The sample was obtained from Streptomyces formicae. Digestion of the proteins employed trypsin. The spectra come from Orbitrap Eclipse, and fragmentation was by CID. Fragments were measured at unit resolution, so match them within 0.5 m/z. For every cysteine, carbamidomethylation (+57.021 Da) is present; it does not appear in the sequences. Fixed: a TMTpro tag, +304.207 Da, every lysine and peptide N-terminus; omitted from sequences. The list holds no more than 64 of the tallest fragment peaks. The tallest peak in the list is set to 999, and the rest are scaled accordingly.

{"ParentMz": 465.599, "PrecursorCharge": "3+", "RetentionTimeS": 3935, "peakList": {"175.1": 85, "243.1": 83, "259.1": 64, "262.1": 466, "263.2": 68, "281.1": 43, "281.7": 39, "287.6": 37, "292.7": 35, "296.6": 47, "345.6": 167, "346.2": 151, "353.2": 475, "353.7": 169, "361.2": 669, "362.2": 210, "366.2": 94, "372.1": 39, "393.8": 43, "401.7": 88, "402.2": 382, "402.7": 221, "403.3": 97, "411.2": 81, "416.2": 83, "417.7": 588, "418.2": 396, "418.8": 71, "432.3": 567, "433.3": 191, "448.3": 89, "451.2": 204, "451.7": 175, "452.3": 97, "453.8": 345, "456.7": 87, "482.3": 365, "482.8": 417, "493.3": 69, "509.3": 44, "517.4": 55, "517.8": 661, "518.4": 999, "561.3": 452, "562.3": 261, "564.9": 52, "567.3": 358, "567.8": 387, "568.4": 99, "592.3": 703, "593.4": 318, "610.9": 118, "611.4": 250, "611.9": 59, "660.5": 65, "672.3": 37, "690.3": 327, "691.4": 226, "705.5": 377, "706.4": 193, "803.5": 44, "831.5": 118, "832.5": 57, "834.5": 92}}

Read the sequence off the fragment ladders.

Neutral precursor mass: 1393.775 Da, from m/z 465.599 at charge 3+.

From the C-terminus, the y series, with water plus one proton (19.018) as its origin:
y1 175.1: +156.1 = R
y2 262.1: +87.0 = S
y3 361.2: +99.1 = V
y4 432.3: +71.1 = A
y5 561.3: +129.0 = E
y6 690.3: +129.0 = E
y7 803.5: +113.2 = L/I
Spacing between the final y ion and MH+: 591.3 = a gap (could be M + R, or T + W, after taking off the terminal +304.21, in either order)

The b series is read from the N-terminus and starts from a proton (1.007):
b2 493.3: +492.3 = a gap (could be G + M, or S + T, after taking off the terminal +304.21, in either order)
b3 592.3: +99.0 = V
b4 705.5: +113.2 = L/I
b5 834.5: +129.0 = E

Sequence with mass gaps: [492.3 Da]VLEEAVSR. Mass does not tell L from I, so L stands for either.

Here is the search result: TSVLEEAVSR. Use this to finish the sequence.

[+304.2071]-TS weighs 492.287, for the gap of 492.3.
Peptide mass: 1393.774 Da (calculated).

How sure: very high
Fragment assignments:
ion	m/z
b3	592.3
y3	361.2
b7++	517.8
b5++	417.7
y4	432.3
y2	262.1
y5	561.3
b6++	482.8
b8++	567.8
y7++	402.2
b4	705.5
y6	690.3
b3 iso1	593.4
y3 iso1	362.2
b4 iso1	706.4
y4 iso1	433.3
y8++	451.7
y6++	345.6
b9++	610.9
b5	834.5
y1	175.1
b2	493.3
y7	803.5
y5++	281.1
y6-H2O	672.3